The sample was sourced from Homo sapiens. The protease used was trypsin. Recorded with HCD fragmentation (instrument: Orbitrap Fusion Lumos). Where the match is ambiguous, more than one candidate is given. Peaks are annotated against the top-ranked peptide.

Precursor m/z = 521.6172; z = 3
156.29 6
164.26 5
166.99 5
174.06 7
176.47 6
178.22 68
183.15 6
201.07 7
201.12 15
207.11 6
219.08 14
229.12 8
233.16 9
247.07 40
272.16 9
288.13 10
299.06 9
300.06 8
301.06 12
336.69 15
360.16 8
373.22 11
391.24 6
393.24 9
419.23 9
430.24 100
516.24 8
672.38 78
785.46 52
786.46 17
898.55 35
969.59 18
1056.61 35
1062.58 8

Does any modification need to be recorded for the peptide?
Yep: a diglycine remnant of ubiquitin on K9.

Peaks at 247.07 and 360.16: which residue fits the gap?
Here the gap is 113.09, a match for leucine or isoleucine (L/I) with its residue mass of 113.08.

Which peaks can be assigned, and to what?
201.12 = DL-CO internal; 207.11 = y(4)-NH3++; 219.08 = a(2)+; 229.12 = DL internal; 247.07 = b(2)+; 272.16 = SAL internal; 336.69 = y(5)++; 360.16 = b(3)+; 373.22 = y(3)+; 393.24 = y(6)++; 419.23 = LFSA internal; 430.24 = y(4)+; 672.38 = y(5)+; 785.46 = y(6)+; 898.55 = y(7)+; 969.59 = y(8)+; 1056.61 = y(9)+

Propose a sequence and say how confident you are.
MDLFSALIK[+114.0429]GPTR
Probability correct: 99%

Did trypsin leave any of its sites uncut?
Count: 0.

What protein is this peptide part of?
(E3-independent) E2 ubiquitin-conjugating enzyme (UBE2O, Q9C0C9), residues 982 to 994.

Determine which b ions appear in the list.
b2 and b3.